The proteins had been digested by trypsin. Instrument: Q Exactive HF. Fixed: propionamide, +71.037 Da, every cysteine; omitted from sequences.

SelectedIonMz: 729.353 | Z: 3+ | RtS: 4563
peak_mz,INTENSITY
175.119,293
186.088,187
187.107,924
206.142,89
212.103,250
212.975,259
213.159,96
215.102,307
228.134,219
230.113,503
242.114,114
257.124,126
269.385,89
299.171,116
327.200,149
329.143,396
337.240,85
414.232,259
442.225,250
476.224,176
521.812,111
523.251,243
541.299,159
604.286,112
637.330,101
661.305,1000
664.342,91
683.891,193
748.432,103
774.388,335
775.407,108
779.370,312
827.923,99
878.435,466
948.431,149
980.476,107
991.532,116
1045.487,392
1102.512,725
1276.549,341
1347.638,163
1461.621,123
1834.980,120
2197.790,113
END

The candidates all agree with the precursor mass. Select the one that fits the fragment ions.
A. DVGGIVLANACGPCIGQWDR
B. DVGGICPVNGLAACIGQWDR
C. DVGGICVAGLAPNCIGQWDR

A, which is DVGGIVLANACGPCIGQWDR.

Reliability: firm
Fragment assignments:
y5 661.305
a2 187.107
y9 1102.512
b4 329.143
y8 1045.487
y10 1276.549
y6 774.388
b2 215.102
y1 175.119
a5 414.232
b5 442.225
y8^2 523.251
int GGI 228.134
int AN 186.088
y3 476.224
b6 541.299
y7 948.431
int VGGI 327.200
int ANA 257.124
y12 1461.621
int LAN 299.171
y4 604.286
int IV 213.159